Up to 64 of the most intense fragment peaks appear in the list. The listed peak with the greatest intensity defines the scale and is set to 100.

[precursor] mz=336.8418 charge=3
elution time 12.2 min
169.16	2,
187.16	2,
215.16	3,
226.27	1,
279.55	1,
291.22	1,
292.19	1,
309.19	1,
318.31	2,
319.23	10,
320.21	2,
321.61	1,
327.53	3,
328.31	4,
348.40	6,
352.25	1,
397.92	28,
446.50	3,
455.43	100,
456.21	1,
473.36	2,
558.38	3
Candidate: VDVHAENPK
How sure: 98%
Modified residues: none
Precursor error: -0.0 ppm
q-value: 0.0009
Residues the ladder does not order: A5-K9
Fragment assignments:
169.16	2 ?,
187.16	2 a2,
215.16	3 b2,
226.27	1 ?,
279.55	1 ?,
291.22	1 ?,
292.19	1 ?,
309.19	1 ?,
318.31	2 ?,
319.23	10 ?,
320.21	2 ?,
321.61	1 ?,
327.53	3 ?,
328.31	4 ?,
348.40	6 y6 2+,
352.25	1 ?,
397.92	28 y7 2+,
446.50	3 ?,
455.43	100 y8 2+,
456.21	1 ?,
473.36	2 ?,
558.38	3 y5

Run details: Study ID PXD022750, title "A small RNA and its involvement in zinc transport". The biological material was derived from Haloferax volcanii. Sample details: strain: H66; genotype: wild type; material: cells; extract: cytosolic fraction; medium: Hv-Ca medium with uracil; time: exponential phase (OD650 0.6-0.74). Cleaved with trypsin. These are CID spectra acquired on LTQ Orbitrap Velos. The fragment scans are low resolution (about ±0.5 m/z).